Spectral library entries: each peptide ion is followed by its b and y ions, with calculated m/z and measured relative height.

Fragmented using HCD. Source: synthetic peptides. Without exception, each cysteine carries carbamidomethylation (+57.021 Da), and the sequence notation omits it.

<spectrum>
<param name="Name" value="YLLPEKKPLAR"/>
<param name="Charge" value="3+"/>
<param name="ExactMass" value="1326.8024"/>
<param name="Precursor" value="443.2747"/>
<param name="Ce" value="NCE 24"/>
<mz_values>526.335 469.793 277.155 582.877 456.293 356.745 228.650 584.388 712.483 390.239 421.266 841.525 938.578 292.698</mz_values>
<intensity_values>100 88 30 25 17 7 5 5 4 3 2 2 2 1</intensity_values>
<assignment>"y9²⁺" "y8²⁺" "b2" "y10²⁺" "y4" "y6²⁺" "y4²⁺" "y5" "y6" "b3" "y7²⁺" "y7" "y8" "y5²⁺"</assignment>
</spectrum>

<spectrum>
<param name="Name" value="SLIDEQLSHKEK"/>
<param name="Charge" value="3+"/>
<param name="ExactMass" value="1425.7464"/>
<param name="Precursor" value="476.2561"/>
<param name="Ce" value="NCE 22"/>
<mz_values>613.822 557.280 201.123 499.767 558.277 670.364 314.207</mz_values>
<intensity_values>100 22 16 4 2 2 1</intensity_values>
<assignment>"y10²⁺" "y9²⁺" "b2" "y8²⁺" "b5" "y11²⁺" "b3"</assignment>
</spectrum>

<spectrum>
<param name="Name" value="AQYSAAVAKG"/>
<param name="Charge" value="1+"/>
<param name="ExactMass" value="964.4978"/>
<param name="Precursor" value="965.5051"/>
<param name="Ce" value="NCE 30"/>
<mz_values>592.273 200.103 691.341 374.240 521.235 363.166 445.277 204.134 275.171 762.378 450.198 766.409 516.314 890.473</mz_values>
<intensity_values>100 52 48 37 33 29 29 26 26 23 17 16 14 5</intensity_values>
<assignment>"b6" "b2" "b7" "y4" "b5" "b3" "y5" "y2" "y3" "b8" "b4" "y8" "y6" "b9"</assignment>
</spectrum>

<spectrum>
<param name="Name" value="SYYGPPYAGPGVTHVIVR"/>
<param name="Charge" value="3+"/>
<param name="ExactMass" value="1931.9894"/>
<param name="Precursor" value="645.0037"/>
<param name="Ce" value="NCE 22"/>
<mz_values>760.423 731.912 841.954 251.103 683.385 414.166 471.187 517.809 553.327 634.859 489.298 977.589 1034.611 175.119 568.240 724.446 899.393</mz_values>
<intensity_values>100 99 69 45 22 18 17 8 5 3 2 2 2 1 1 1 1</intensity_values>
<assignment>"y15²⁺" "y14²⁺" "y16²⁺" "b2" "y13²⁺" "b3" "b4" "y10²⁺" "y11²⁺" "y12²⁺" "y9²⁺" "y9" "y10" "y1" "b5" "y6" "b8"</assignment>
</spectrum>

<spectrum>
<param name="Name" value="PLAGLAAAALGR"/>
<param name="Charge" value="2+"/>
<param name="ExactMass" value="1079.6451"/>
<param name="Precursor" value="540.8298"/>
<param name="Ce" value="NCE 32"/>
<mz_values>870.516 629.373 211.144 799.478 558.336 983.600 282.181 339.203 487.299 742.457 452.287 416.262 523.324 175.119 232.140 345.224 594.361</mz_values>
<intensity_values>100 52 48 43 27 21 19 18 13 12 8 6 5 4 3 3 2</intensity_values>
<assignment>"y10" "y7" "b2" "y9" "y6" "y11" "b3" "b4" "y5" "y8" "b5" "y4" "b6" "y1" "y2" "y3" "b7"</assignment>
</spectrum>

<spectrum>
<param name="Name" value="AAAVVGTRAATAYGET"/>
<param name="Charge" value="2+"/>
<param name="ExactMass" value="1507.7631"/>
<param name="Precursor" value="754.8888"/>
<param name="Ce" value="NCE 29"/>
<mz_values>1040.585 214.119 313.187 1097.522 1196.591 1203.648 868.500 969.548 1260.670 143.081 469.193 412.255 120.066 726.426 797.463 306.130 485.277 249.108 1389.712 540.230 641.278 1295.659 434.754 520.796 630.838 939.453 602.328 1366.696 363.716</mz_values>
<intensity_values>100 94 84 79 68 67 46 38 32 24 23 19 18 16 14 12 11 10 10 6 6 6 5 5 5 5 3 3 2</intensity_values>
<assignment>"b12" "b3" "b4" "y11" "y12" "b13" "b10" "b11" "b14" "b2" "y4" "b5" "y1" "b8" "b9" "y3" "b11²⁺" "y2" "b15" "y5" "y6" "y13" "b10²⁺" "b12²⁺" "b14²⁺" "y9" "b13²⁺" "y14" "b8²⁺"</assignment>
</spectrum>

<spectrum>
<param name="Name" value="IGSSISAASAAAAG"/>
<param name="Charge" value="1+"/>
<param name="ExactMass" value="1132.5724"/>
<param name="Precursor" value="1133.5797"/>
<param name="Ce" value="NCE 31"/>
<mz_values>916.473 687.367 345.177 616.330 774.399 845.436 987.511 458.261 258.145 171.113</mz_values>
<intensity_values>100 98 92 72 60 60 55 53 23 21</intensity_values>
<assignment>"b11" "b8" "b4" "b7" "b9" "b10" "b12" "b5" "b3" "b2"</assignment>
</spectrum>